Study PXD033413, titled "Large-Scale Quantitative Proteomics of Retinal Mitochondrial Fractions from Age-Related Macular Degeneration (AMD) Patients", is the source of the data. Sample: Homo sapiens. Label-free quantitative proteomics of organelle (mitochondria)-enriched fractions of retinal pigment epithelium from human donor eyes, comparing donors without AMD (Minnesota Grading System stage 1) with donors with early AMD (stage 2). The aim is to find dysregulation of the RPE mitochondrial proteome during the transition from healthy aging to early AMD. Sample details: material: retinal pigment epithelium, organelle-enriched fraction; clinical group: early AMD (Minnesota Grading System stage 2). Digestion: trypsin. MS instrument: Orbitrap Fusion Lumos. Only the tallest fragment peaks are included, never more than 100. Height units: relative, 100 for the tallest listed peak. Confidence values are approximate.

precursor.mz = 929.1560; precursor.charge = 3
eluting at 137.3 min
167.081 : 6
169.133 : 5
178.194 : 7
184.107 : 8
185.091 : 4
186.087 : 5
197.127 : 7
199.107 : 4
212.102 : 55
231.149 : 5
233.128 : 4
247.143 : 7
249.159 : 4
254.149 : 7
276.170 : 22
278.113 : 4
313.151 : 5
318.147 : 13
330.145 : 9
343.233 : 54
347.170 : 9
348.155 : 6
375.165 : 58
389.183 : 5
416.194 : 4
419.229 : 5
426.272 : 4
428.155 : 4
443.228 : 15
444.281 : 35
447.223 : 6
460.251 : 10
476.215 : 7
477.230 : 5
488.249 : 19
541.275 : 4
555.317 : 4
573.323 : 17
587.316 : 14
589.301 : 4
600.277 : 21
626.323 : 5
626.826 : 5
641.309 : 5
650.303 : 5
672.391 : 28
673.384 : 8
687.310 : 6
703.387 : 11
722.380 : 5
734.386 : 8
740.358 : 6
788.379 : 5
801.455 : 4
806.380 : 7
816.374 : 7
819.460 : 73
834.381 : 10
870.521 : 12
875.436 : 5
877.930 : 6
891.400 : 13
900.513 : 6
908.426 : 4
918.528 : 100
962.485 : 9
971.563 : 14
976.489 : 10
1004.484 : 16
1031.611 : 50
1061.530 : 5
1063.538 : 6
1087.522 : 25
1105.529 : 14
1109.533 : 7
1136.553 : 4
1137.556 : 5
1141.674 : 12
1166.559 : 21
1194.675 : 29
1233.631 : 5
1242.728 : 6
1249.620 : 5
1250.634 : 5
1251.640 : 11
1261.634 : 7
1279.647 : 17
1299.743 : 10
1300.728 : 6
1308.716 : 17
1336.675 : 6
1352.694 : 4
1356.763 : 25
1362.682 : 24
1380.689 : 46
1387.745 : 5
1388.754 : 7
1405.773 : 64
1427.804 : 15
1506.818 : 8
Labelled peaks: 918.528 [y8]; 819.460 [y7]; 1405.773 [y12]; 375.165 [internal PNY]; 212.102 [internal PN]; 343.233 [y3]; 1031.611 [y9]; 1380.689 [b12]; 444.281 [y4]; 1194.675 [y10]; 672.391 [y6]; 1362.682 [b12-H2O]; 276.170 [b2]; 1166.559 [b10]; 600.277 [internal PSYVH(ox)]; 488.249 [internal PNYI]; 573.323 [y5]; 1279.647 [b11]; 1308.716 [y11]; 443.228 [b4-NH3]; 587.316 [internal PNYIV]; 703.387 [y12++]; 460.251 [b4]; 330.145 [internal PSY-H2O]; 184.107 [internal PN-CO]; 734.386 [internal PNYIVF]; 1506.818 [y13]; 1261.634 [b11-H2O]; 1109.533 [b9]; 1388.754 [y12-NH3]; 247.143 [internal VF]; 476.215 [internal TPNY]; 197.127 [internal PV]; 348.155 [internal PSY]; 877.930 [b15++]; 687.310 [internal PSYVH(ox)S]; 447.223 [internal PSYV]; 167.081 [internal PS-H2O]; 900.513 [y8-H2O]; 722.380 [b6]; 169.133 [internal PV-CO]; 419.229 [internal FGLT]; 875.436 [b7]; 477.230 [internal FVET]; 313.151 [internal TPN]; 801.455 [y7-H2O]; 278.113 [internal NY]; 416.194 [internal YVH(ox)]; 199.107 [internal TP]; 426.272 [y4-H2O]; 555.317 [y5-H2O]; 1352.694 [a12]; 185.091 [internal PS]
Interpretation: FKPSYVH(ox)SFGLTPNYIVFVETPVK (85%)
Chemical formula: C135H197N29O35
Monoisotopic mass: 2784.4527 Da
Precursor error: -2.3 ppm
Share of listed intensity explained: 72%
Bonds covered: 17 of 23
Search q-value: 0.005
Order taken from the database: F1-K2, P3-S4, Y5-V6, S8-F9, P22-K24